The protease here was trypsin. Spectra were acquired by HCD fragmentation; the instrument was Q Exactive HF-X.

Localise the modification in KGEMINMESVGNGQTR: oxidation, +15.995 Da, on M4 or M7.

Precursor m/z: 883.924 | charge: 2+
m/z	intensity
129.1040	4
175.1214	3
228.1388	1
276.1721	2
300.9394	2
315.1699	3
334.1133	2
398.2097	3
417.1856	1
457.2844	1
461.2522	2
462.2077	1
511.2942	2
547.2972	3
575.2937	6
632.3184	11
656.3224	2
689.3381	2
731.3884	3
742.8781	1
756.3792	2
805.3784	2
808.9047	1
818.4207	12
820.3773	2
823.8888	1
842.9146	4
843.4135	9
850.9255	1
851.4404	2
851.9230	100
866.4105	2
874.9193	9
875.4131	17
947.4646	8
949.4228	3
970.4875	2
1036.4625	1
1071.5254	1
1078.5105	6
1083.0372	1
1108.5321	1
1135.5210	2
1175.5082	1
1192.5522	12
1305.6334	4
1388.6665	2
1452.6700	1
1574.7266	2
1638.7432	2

The ion evidence from b_6 at 689.3381, y_10 at 1078.5105 and y_12 at 1305.6334 matches a modified M4 and not a modification on M7. Site = M4; peptide = KGEM(ox)INMESVGNGQTR.

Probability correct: 99%
Fragment matches: y_1 (175.1214), y_2 (276.1721), y_4 (461.2522), y_6 (632.3184), y_7 (731.3884), y_8 (818.4207), y_9 (947.4646), y_10 (1078.5105), y_12 (1305.6334), y_13 (1452.6700), y_15 (1638.7432), b_3 (315.1699), b_4 (462.2077), b_5 (575.2937), b_6 (689.3381), b_7 (820.3773), b_8 (949.4228), b_9 (1036.4625), b_10 (1135.5210), b_11 (1192.5522), y_13-CH4SO (1388.6665), b_4-CH4SO (398.2097), b_5-CH4SO (511.2942), b_7-CH4SO (756.3792), b_10-CH4SO (1071.5254), b_15-H2O (1574.7266), a_5 (547.2972), precursor-CH4SO++ (851.9230), precursor-H2O++ (874.9193), precursor-NH3++ (875.4131), internal IN (228.1388), internal GEM(ox) (334.1133)